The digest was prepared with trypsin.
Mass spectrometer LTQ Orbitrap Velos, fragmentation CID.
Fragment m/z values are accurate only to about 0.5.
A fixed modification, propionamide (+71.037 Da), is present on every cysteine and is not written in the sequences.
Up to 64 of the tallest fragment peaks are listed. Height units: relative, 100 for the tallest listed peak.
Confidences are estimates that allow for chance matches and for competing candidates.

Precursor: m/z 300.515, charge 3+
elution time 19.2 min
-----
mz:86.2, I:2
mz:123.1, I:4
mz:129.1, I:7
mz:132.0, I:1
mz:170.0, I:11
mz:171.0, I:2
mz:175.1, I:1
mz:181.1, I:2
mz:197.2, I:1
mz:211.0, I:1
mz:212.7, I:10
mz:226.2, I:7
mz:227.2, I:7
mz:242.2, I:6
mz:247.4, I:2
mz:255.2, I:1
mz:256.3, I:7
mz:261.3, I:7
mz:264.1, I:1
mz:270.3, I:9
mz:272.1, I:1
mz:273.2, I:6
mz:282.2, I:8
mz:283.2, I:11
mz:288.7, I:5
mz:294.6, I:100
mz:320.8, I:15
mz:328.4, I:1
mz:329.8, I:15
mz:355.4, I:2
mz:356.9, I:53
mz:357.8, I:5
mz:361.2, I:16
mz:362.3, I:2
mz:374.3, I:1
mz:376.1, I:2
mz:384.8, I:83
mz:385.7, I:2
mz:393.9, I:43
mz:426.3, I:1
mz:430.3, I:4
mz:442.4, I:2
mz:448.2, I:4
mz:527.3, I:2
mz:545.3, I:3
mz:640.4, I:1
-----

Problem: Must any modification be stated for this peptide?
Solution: No, there is none to report.

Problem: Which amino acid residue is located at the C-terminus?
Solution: The residue is arginine (R).

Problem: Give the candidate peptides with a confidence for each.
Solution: LKIPSGER
Confidence: very high

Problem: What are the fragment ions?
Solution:
242.2 b2
261.3 b5-H2O 2+
270.3 b5 2+
273.2 y5 2+
294.6 parent-H2O 3+
320.8 y6-H2O 2+
329.8 y6 2+
355.4 b3
361.2 y3
362.3 y3 13C
384.8 y7-H2O 2+
393.9 y7 2+
430.3 y4-H2O
448.2 y4
527.3 y5-H2O
545.3 y5

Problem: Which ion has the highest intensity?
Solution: It is parent-H2O 3+ at m/z 294.6: the whole peptide after loss of water.

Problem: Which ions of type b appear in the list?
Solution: b2, b3 and b5.

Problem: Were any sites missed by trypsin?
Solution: 1 altogether: after K2.